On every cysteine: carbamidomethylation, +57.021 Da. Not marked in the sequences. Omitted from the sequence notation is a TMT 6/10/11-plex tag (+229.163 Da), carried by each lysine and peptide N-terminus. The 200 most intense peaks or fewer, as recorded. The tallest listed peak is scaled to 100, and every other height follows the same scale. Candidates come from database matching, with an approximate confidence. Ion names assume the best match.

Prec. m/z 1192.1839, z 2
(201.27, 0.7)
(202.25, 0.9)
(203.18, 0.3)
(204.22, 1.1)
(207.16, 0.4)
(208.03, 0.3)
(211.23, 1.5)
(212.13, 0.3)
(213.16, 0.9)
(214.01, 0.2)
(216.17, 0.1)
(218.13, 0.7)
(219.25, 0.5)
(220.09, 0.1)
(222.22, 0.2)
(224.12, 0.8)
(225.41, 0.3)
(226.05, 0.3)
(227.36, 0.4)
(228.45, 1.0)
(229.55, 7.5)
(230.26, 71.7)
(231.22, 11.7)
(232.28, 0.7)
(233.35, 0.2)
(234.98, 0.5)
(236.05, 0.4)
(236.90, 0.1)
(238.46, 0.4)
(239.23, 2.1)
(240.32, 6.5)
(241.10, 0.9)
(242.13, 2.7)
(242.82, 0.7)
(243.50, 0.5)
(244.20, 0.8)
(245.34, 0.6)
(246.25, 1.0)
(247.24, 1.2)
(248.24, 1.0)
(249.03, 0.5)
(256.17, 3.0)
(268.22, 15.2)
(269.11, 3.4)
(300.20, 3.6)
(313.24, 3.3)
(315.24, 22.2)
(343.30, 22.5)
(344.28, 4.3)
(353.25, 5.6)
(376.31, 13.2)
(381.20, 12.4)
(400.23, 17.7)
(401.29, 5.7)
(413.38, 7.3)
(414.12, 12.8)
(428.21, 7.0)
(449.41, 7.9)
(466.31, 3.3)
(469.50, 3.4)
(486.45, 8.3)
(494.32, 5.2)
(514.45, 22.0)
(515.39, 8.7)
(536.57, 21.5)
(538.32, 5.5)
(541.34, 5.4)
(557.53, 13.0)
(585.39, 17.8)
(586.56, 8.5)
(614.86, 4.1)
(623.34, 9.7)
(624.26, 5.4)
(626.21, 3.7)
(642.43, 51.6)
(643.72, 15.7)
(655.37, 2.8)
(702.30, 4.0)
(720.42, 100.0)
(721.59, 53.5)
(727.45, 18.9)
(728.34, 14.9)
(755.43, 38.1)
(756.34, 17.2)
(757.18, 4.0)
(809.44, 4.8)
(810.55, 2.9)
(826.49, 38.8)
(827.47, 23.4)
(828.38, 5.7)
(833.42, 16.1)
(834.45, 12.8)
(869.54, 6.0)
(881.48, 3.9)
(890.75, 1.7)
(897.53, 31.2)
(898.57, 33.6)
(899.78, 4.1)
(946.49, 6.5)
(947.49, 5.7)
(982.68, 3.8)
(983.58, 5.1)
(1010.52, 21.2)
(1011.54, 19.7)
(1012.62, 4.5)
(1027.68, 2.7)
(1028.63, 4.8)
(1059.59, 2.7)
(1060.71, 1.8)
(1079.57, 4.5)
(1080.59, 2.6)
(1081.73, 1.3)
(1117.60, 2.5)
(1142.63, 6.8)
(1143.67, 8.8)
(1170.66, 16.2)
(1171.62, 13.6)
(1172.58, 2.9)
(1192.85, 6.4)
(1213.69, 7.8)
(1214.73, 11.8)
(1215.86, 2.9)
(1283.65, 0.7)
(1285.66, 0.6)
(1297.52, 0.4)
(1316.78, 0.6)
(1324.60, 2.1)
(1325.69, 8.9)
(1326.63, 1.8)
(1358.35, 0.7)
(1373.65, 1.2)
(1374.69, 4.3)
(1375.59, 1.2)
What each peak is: y1 = 376.31 | y3 = 623.34 | y4 = 720.42 | y5 = 833.42 | y6 = 946.49 | y7 = 1059.59 | y9 = 1213.69 | b1 = 343.30 | b2 = 400.23 | b3 = 514.45 | b4 = 585.39 | b5 = 642.43 | b6 = 755.43 | b7 = 826.49 | b8 = 897.53 | b9 = 1010.52 | b10 = 1170.66 | b12 = 1324.60 | y4-H2O = 702.30 | b7-NH3 = 809.44 | a1 = 315.24 | a3 = 486.45 | a6 = 727.45 | a8 = 869.54 | a10 = 1142.63 | b2 iso1 = 401.29 | b3 iso1 = 515.39 | b4 iso1 = 586.56 | y4 iso1 = 721.59 | b6 iso1 = 756.34 | b7-NH3 iso1 = 810.55 | b7 iso1 = 827.47 | y7 iso1 = 1060.71 | b10 iso1 = 1171.62
Best match: LGNAGIAALCPGLLLPSCK [secure, 99%]
Mods: only the fixed ones
Monoisotopic mass: 2382.3533 Da
Mass error: -0.0 ppm
Explained intensity: 57%
From protein: Ribonuclease inhibitor (Rnh1, Q91VI7)
Species: Mus musculus
Precursor neutral mass: 2382.353 Da
Order taken from the database: P11-G12, S17-C18

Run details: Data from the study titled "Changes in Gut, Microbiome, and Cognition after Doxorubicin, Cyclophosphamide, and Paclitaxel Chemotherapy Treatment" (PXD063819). The analysed material came from Mus musculus. Digestion was done with trypsin. The mass spectrometer was Orbitrap Eclipse. Expect fragment mass errors of up to 0.5 m/z.